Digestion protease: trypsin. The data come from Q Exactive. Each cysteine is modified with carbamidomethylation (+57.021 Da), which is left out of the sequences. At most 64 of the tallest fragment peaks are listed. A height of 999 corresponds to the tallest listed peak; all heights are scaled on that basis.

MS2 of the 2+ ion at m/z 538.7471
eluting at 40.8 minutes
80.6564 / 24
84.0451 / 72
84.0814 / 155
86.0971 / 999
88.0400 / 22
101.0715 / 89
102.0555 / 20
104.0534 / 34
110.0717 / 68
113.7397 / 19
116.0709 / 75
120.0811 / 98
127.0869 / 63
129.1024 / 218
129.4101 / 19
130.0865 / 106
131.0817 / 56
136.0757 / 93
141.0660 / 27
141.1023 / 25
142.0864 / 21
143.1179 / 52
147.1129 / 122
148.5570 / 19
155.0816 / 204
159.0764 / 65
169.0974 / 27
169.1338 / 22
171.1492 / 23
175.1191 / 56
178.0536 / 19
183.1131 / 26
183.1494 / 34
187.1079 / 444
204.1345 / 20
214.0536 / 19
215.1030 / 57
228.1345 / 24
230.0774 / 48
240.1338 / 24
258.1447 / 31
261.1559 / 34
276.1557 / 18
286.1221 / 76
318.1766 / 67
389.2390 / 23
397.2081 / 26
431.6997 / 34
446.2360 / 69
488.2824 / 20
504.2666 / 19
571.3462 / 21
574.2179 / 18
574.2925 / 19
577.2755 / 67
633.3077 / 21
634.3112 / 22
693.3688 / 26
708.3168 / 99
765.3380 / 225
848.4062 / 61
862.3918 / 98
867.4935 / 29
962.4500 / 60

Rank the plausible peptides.
1. DVPGMMQGGGK: firm, 99%

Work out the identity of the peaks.
84.0451: imm. Q-NH3, 84.0814: imm. K-NH3, 88.0400: a_1, 101.0715: imm. Q, 104.0534: imm. M, 129.1024: y_1-H2O, 130.0865: y_1-NH3, 147.1129: y_1, 187.1079: a_2, 204.1345: y_2, 215.1030: b_2, 261.1559: y_3, 286.1221: int(PGM), 318.1766: y_4, 431.6997: y_9^2, 446.2360: y_5, 577.2755: y_6, 708.3168: y_7, 765.3380: y_8, 862.3918: y_9

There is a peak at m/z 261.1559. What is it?
Ion y_3 is the peak at m/z 261.1559: the last 3 residues (GGK), charge 1+.